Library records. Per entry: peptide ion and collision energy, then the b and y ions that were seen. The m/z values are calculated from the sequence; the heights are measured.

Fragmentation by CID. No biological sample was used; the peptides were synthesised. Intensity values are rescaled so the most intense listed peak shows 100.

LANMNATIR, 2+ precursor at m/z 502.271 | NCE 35
175.12	11	y1
185.13	27	b2
288.20	11	y2
299.17	30	b3
353.19	4	y6^2
389.25	38	y3
410.21	74	y7^2
430.21	31	b4
445.73	14	y8^2
460.29	36	y4
544.25	9	b5
574.33	67	y5
615.29	7	b6
705.37	37	y6
716.34	6	b7
819.41	100	y7
829.42	7	b8
890.45	12	y8

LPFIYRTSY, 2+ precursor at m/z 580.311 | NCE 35
182.08	2	y1
211.14	6	b2
269.11	2	y2
345.17	1	y5^2
358.21	16	b3
370.16	1	y3
395.73	1	b6^2
401.71	1	y6^2
446.26	1	b7^2
471.30	7	b4
475.24	7	y7^2
489.77	8	b8^2
523.77	100	y8^2
526.26	8	y4
634.36	2	b5
689.33	50	y5
790.46	3	b6
802.41	28	y6
891.51	2	b7
949.48	31	y7
978.54	3	b8
1046.53	6	y8

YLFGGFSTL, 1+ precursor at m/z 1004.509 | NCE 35
320.18	1	y3
467.25	2	y4
481.24	2	b4
524.27	4	y5
538.27	18	b5
581.29	16	y6
685.33	100	b6
728.36	68	y7
772.37	40	b7
841.45	7	y8
873.41	82	b8

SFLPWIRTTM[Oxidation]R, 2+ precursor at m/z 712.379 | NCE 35
235.11	1	b2
322.15	1	y2
348.19	1	b3
397.22	1	y6^2
423.20	1	y3
445.24	1	b4
490.26	1	y7^2
501.28	1	b8^2
524.25	1	y4
538.79	1	y8^2
595.33	1	y9^2
625.32	1	b10^2
631.32	1	b5
680.35	100	y5
744.41	1	b6
793.43	1	y6
900.51	1	b7
979.51	1	y7
1001.56	1	b8
1076.57	1	y8
1102.60	1	b9
1249.64	1	b10
1336.72	1	y10

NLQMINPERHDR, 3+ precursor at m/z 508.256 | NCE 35
175.12	1	y1
214.11	1	y3^2
228.13	8	b2
290.15	1	y2
292.16	1	y4^2
356.19	7	b3
405.20	2	y6^2
427.20	6	y3
462.23	8	y7^2
487.23	6	b4
518.77	13	y8^2
548.78	1	b9^2
583.31	1	y4
584.29	25	y9^2
600.32	1	b5
648.32	100	y10^2
674.82	1	b11^2
704.86	2	y11^2
712.35	1	y5
714.36	1	b6
809.40	1	y6
811.41	1	b7
940.46	1	b8

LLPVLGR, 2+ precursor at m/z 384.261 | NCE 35
175.12	1	y1
227.18	26	b2
232.14	1	y2
271.18	100	y5^2
324.23	1	b3
327.72	1	y6^2
345.22	1	y3
423.30	1	b4
444.29	1	y4
536.38	1	b5
541.35	56	y5
593.40	1	b6
654.43	1	y6

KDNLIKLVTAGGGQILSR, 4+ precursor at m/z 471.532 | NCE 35
175.12	2	y1
188.12	2	y3^2
238.15	1	b6^3
244.66	8	y4^2
262.15	14	y2
275.84	1	b7^3
292.67	1	b5^2
308.69	2	y5^2
308.87	2	b8^3
337.20	1	y6^2
342.55	1	b9^3
358.17	2	b3
365.71	1	y7^2
366.23	1	b10^3
375.24	50	y3
385.24	2	b11^3
394.22	2	y8^2
404.24	6	b12^3
413.26	1	b7^2
423.25	10	b13^3
429.74	1	y9^2
433.93	1	y13^3
462.80	22	b8^2
465.94	1	b14^3
471.62	1	y14^3
480.27	1	y10^2
488.32	29	y4
503.63	26	b15^3
509.32	1	y15^3
513.32	4	b9^2
547.33	1	y16^3
548.84	6	b10^2
570.34	5	b17^3
577.35	7	b11^2
584.34	6	b5
585.68	5	y17^3
586.34	1	y12^2
605.86	9	b12^2
616.38	2	y5
634.37	14	b13^2
650.39	1	y13^2
673.40	1	y6
698.40	100	b14^2
712.44	1	b6
730.42	1	y7
754.94	20	b15^2
763.47	1	y15^2
787.44	1	y8
811.49	1	b16^2
825.52	1	b7
924.59	1	b8
959.53	1	y10
1025.64	1	b9
1096.67	1	b10
1267.74	1	b13

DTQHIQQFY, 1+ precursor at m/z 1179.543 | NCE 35
329.15	1	y2
345.14	1	b3
457.21	1	y3
482.20	23	b4
585.27	1	y4
595.28	51	b5
698.35	1	y5
723.34	33	b6
835.41	20	y6
851.40	57	b7
963.47	4	y7
998.47	100	b8
1064.52	10	y8

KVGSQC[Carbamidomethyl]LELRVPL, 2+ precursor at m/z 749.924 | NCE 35
228.17	3	b2
229.15	20	y2
285.19	2	b3
328.22	6	y3
330.66	1	b6^2
372.22	4	b4
387.20	1	b7^2
420.27	1	y7^2
484.32	33	y4
500.28	5	b5
500.29	5	y8^2
508.27	2	b9^2
564.32	5	y9^2
586.32	54	b10^2
597.41	82	y5
635.85	63	b11^2
636.34	100	y11^2
660.31	4	b6
684.38	51	b12^2
685.88	21	y12^2
726.45	32	y6
773.40	9	b7
839.53	22	y7
902.44	41	b8
999.57	37	y8
1015.52	17	b9
1127.62	12	y9
1171.63	11	b10
1214.66	8	y10
1270.69	30	b11
1271.68	87	y11
1367.75	1	b12
1370.75	23	y12